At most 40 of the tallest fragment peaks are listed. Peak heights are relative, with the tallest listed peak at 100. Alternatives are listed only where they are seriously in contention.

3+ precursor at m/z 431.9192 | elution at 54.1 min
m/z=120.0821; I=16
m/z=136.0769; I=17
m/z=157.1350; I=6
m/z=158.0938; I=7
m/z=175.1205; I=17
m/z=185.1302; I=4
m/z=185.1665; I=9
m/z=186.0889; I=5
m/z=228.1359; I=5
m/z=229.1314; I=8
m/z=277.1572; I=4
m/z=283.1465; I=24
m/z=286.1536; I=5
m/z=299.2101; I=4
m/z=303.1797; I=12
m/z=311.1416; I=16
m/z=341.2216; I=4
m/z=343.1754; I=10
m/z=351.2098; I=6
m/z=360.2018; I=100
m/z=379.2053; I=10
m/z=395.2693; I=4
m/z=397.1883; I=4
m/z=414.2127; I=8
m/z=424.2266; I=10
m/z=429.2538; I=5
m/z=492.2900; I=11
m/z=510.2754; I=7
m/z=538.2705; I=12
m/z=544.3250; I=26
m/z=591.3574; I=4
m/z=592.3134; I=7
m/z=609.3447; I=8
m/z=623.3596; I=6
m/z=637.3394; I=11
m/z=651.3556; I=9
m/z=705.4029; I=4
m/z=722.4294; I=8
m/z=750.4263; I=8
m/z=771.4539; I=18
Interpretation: FYLVGGLLAGGAR
Match confidence: 99%
Modifications: none
Elemental formula: C61H96N16O15
Calculated mass: 1292.7241 Da
Precursor mass error: +9.0 ppm
Organism: Homo sapiens
Identified fragments: 360.2018 (y4); 544.3250 (y6); 283.1465 (a2); 771.4539 (y9); 175.1205 (y1); 136.0769 (imm. Y); 120.0821 (imm. F); 311.1416 (b2); 303.1797 (y3); 637.3394 (b6); 424.2266 (b3); 343.1754 (y4-NH3); 609.3447 (a6); 722.4294 (a7); 229.1314 (y2-NH3); 750.4263 (b7); 414.2127 (y5-NH3); 158.0938 (y1-NH3); 157.1350 (int. LA-CO); 228.1359 (int. GGL); 286.1536 (y3-NH3); 186.0889 (int. AGG); 185.1302 (int. LA); 341.2216 (int. GGLL); 277.1572 (int. YL)

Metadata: Organism: Homo sapiens. The peptides result from digestion with trypsin. Fragmentation: HCD.